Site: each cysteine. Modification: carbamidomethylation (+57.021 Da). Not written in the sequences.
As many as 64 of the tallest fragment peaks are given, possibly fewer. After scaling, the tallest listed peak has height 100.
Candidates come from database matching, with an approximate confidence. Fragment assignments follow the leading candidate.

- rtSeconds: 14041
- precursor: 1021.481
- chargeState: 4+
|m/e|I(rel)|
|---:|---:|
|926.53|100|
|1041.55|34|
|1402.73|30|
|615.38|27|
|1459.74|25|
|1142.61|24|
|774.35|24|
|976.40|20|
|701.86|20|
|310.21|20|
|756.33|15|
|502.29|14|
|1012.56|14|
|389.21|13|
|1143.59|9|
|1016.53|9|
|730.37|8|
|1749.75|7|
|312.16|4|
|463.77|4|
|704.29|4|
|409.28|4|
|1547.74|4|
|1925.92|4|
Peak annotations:
926.53 y8
1041.55 y9
1402.73 y12
615.38 y5
1459.74 y13
1142.61 y10
774.35 b7
701.86 y12²⁺
310.21 internal PVL
756.33 b7-H2O
502.29 y4
389.21 y3
730.37 y13²⁺
1749.75 b17
312.16 b3-H2O
463.77 y8²⁺
409.28 internal PVLV
1547.74 y29-NH3²⁺
1925.92 y17
Rank 1: EISLDDTPTDFGGESNAPVLVYDTSGPYTDPDVIIDVR [0.90]
Chemical formula: C179H272N42O67
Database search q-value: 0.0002
From protein: Phosphomethylpyrimidine synthase (thiC, Q88DA5)
Position in protein: 45-82
Species: Pseudomonas putida

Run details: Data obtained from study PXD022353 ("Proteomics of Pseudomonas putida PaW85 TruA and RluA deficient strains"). The sample originates from Pseudomonas putida KT2440. Sample conditions: strain: PaW85 (KT2440 isogenic); material: whole cells; genotype: rluA deletion; medium: M9 glucose + casamino acids; time: mid-log phase. The sample was digested using trypsin. The peptides were measured on LTQ Orbitrap XL.